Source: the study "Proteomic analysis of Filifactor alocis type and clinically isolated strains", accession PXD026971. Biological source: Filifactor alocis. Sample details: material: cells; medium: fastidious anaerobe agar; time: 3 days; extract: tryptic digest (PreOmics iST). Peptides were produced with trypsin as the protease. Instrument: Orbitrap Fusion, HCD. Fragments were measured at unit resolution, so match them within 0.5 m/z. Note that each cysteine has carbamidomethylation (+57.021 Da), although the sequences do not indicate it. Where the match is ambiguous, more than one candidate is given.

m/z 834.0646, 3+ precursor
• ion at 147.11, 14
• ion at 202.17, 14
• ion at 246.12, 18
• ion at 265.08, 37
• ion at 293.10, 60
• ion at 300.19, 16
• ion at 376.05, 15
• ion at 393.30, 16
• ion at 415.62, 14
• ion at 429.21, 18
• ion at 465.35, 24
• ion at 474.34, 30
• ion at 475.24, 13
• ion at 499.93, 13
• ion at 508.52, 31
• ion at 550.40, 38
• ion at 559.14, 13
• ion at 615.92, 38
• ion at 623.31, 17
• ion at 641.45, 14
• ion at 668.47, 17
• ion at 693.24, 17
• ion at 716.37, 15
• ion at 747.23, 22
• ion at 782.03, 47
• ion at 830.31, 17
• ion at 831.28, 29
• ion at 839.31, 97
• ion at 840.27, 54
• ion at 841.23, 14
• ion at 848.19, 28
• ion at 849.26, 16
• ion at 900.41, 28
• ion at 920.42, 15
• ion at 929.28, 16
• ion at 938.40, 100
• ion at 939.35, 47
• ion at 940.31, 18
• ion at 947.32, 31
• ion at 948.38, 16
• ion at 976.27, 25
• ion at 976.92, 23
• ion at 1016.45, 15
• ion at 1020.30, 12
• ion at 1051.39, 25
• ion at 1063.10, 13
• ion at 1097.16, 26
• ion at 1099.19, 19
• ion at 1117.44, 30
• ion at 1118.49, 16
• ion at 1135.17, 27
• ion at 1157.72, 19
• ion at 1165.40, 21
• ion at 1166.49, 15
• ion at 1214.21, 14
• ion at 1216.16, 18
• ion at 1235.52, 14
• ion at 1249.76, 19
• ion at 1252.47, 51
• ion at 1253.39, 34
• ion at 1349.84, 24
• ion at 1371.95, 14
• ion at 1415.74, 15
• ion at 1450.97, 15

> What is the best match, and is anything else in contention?
#1 HSYETETVSTLSNLVSEDDFVK, 99%

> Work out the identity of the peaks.
y1 (147.11); y2 (246.12); b8²⁺ (474.34); b11-H2O²⁺ (615.92); y5 (623.31); b12²⁺ (668.47); b13-H2O²⁺ (716.37); b6 (747.23); b14²⁺ (782.03); b7-H2O (830.31); b15²⁺ (831.28); y7 (839.31); y7 M+1 (840.27); b7 (848.19); b7 M+1 (849.26); y8-H2O (920.42); b8-H2O (929.28); y8 (938.40); b8 (947.32); b8 M+1 (948.38); y9 (1051.39); b10-H2O (1117.44); b10-H2O M+1 (1118.49); y10 (1165.40); y10 M+1 (1166.49); y11-NH3 (1235.52); y11 (1252.47); y11 M+1 (1253.39)

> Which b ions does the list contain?
b6, b7, b8, b12, b14 and b15.

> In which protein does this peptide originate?
TFIIB-type zinc ribbon-containing protein (HMPREF0389_01375, D6GTD7), residues 436 to 457.